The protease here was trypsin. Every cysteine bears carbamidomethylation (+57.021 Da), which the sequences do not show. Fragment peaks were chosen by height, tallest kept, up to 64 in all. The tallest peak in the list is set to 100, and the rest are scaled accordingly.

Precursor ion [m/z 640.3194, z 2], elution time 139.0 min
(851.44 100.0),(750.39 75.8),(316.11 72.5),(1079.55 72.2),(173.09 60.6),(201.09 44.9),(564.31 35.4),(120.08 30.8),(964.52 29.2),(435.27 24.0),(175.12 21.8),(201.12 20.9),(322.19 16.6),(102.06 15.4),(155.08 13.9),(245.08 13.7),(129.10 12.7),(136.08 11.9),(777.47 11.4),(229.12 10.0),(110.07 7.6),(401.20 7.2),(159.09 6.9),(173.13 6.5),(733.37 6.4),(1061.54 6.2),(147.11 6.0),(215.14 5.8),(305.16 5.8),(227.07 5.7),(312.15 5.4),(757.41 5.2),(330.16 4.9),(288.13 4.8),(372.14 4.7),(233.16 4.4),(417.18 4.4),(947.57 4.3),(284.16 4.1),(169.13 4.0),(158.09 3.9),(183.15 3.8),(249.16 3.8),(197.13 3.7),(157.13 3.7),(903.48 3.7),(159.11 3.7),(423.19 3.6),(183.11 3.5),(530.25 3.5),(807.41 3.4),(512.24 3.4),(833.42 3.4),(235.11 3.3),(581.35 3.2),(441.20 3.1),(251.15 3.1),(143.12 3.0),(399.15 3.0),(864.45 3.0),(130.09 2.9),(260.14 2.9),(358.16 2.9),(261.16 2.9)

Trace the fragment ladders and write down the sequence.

The uncharged mass of the precursor at m/z 640.3194 (2+) is 1278.624 Da.

y ladder, read from the C-terminal end, beginning with water plus a proton (19.018):
y1 175.12: +156.10 = R
y2 322.19: +147.07 = F
y3 435.27: +113.08 = L/I
y4 564.31: +129.04 = E
y5 750.39: +186.08 = W
y6 851.44: +101.05 = T
y7 964.52: +113.08 = L/I
y8 1079.55: +115.03 = D
Remaining mass between the last y ion and MH+: 200.08 = tentatively A + E, order unknown

b series (read from the N-terminus; start 1.007, a proton):
b2 201.09: +200.08 = tentatively A + E, order unknown
b3 316.11: +115.02 = D

Result: [gap 200.08]DLTWELFR, incomplete where a mass is shown. Read L as L or I.

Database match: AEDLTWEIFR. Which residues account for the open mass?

- AE: calculated 200.080, observed 200.08
Calculated mass 1278.624 Da; observed 1278.624 Da.

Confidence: secure, 99%
Labelled peaks: immonium E at 102.06, immonium F at 120.08, y1-NH3 at 158.09, immonium W at 159.09, a2 at 173.09, y1 at 175.12, LT-H2O internal at 197.13, b2 at 201.09, DL-CO internal at 201.12, LT internal at 215.14, ED-H2O internal at 227.07, DL internal at 229.12, IF-CO internal at 233.16, ED internal at 245.08, TW-CO internal at 260.14, IF internal at 261.16, TW internal at 288.13, y2-NH3 at 305.16, DLT-H2O internal at 312.15, b3 at 316.11, y2 at 322.19, DLT internal at 330.16, EDL internal at 358.16, TWE internal at 417.18, y3 at 435.27, b5-H2O at 512.24, y4 at 564.31, y5-NH3 at 733.37, y5 at 750.39, y6-H2O at 833.42, y6 at 851.44, y7 at 964.52, y8-H2O at 1061.54, y8 at 1079.55